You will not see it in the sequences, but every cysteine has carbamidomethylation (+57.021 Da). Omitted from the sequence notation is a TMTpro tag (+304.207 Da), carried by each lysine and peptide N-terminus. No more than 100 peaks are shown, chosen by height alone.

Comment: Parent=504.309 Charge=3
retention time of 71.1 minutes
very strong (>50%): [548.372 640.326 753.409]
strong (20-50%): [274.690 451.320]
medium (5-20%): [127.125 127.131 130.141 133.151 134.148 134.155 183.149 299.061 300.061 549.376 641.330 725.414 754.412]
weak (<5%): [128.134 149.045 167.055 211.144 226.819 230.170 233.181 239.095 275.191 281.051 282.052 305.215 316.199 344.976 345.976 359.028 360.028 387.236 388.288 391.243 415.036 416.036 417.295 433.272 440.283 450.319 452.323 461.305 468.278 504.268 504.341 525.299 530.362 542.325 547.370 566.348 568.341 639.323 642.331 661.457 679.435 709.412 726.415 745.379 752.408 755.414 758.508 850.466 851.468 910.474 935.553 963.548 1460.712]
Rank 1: YGDIPLPK (99%)
Mods: only the fixed ones
Calculated mass: 1509.9052 Da
Bond coverage: 7 of 7
Measured neutral mass: 1509.905 Da
Peak annotations: reporter ion (127.125), reporter ion (127.131), reporter ion (128.134), reporter ion (130.141), reporter ion (133.151), reporter ion (134.148), reporter ion (134.155), int(IP-CO) (183.149), int(IP) (211.144), y(2)^2 (274.690), y(2)^2 13C (275.191), tag ion (305.215), a(1) (440.283), y(1) (451.320), y(1) 13C (452.323), b(1) (468.278), b(2) (525.299), y(2)-H2O (530.362), y(2) (548.372), y(2) 13C (549.376), b(3) (640.326), b(3) 13C (641.330), b(3) 13C2 (642.331), y(3) (661.457), a(4) (725.414), a(4) 13C (726.415), b(4) (753.409), b(4) 13C (754.412), b(4) 13C2 (755.414), y(4) (758.508), b(5) (850.466), b(5) 13C (851.468), a(6) (935.553), b(6) (963.548)

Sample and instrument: The protease used was trypsin. Spectrometer: Orbitrap Fusion Lumos.